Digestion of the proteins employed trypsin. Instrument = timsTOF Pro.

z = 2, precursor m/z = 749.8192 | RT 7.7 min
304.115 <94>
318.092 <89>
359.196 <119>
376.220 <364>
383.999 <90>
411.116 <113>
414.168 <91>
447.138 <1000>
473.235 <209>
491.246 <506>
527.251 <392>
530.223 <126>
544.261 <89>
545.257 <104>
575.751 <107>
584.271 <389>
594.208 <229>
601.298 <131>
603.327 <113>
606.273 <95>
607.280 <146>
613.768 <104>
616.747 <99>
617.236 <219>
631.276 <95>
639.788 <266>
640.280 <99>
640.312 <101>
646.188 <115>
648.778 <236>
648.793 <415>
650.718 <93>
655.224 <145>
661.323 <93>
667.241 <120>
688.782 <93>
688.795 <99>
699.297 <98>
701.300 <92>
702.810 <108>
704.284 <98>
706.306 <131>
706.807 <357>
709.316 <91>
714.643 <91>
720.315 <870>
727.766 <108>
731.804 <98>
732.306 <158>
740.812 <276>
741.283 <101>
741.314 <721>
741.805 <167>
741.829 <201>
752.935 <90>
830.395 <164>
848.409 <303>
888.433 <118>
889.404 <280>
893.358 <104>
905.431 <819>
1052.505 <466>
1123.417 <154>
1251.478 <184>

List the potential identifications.
1. SDEDFGKNDDQTK 0.99

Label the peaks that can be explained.
- 376.220: y3
- 491.246: y4
- 606.273: y5
- 720.315: y6
- 848.409: y7
- 905.431: y8
- 1052.505: y9
- 584.271: y10^2+
- 648.793: y11^2+
- 706.306: y12^2+
- 447.138: b4
- 594.208: b5
- 893.358: b8
- 1123.417: b10
- 1251.478: b11
- 359.196: y3-NH3
- 473.235: y4-H2O
- 830.395: y7-H2O
- 575.751: y10-NH3^2+
- 639.788: y11-H2O^2+
- 640.280: y11-NH3^2+
- 617.236: b11-H2O^2+
- 304.115: a3
- 740.812: precursor-H2O^2+
- 741.314: precursor-NH3^2+